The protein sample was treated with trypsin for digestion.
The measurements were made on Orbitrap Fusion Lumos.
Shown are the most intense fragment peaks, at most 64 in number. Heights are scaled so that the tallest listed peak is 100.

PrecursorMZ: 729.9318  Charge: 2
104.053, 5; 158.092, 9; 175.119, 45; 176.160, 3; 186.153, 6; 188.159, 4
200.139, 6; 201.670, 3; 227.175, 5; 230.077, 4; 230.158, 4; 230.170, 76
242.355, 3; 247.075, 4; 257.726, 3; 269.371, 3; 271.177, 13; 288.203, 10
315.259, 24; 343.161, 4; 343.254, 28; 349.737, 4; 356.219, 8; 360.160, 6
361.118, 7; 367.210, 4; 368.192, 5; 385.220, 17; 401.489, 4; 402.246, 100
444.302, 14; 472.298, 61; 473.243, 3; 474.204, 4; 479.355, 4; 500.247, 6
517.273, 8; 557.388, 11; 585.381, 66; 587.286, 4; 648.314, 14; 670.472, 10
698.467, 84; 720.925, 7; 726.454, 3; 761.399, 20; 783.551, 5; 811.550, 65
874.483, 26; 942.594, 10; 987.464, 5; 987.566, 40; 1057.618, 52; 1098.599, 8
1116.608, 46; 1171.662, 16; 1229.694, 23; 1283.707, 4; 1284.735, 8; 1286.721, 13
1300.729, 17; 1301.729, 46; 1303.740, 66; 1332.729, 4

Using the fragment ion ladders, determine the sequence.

The precursor appears at m/z 729.9318 with charge 2+; its neutral mass is 1457.849 Da.

Here is the y series, read from the C-terminus and starting from water plus a proton (19.018):
y1 175.119: +156.101 = R
y2 288.203: +113.084 = L/I
y3 402.246: +114.043 = N
y4 517.273: +115.027 = D
y5 648.314: +131.041 = M
y6 761.399: +113.085 = L/I
y7 874.483: +113.084 = L/I
y8 987.566: +113.083 = L/I
y9 1116.608: +129.042 = E
Spacing between the final y ion and MH+: 342.25 = L/I with the terminal +229.16

b-ion ladder, read starting at the N-terminus, from a single proton (1.007):
b1 343.254: +342.247 = L/I with the terminal +229.16
b2 472.298: +129.044 = E
b3 585.381: +113.083 = L/I
b4 698.467: +113.086 = L/I
b5 811.550: +113.083 = L/I
b6 942.594: +131.044 = M
b7 1057.618: +115.024 = D
b8 1171.662: +114.044 = N
b9 1284.735: +113.073 = L/I
MH+ less water exceeds the last b ion by 156.11, corresponding to R

Spectrum assigned to (tmt)-LELLLMDNLR (calc. 1457.848 Da). The mass differences alone cannot distinguish L from I.

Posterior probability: 99%
Marked peaks:
mz,ion
104.053,immonium M
158.092,y1-NH3
175.119,y1
227.175,internal LL
230.077,internal DN
230.170,intact tag
247.075,internal MD
271.177,y2-NH3
288.203,y2
315.259,a1
343.161,internal DNL
343.254,b1
356.219,internal ELL
360.160,internal LMD
361.118,internal MDN
385.220,y3-NH3
402.246,y3
444.302,a2
472.298,b2
473.243,internal LLMD
474.204,internal LMDN
500.247,y4-NH3
517.273,y4
557.388,a3
585.381,b3
648.314,y5
670.472,a4
698.467,b4
720.925,precursor-H2O^2+
761.399,y6
783.551,a5
811.550,b5
874.483,y7
942.594,b6
987.566,y8
1057.618,b7
1098.599,y9-H2O
1116.608,y9
1171.662,b8
1284.735,b9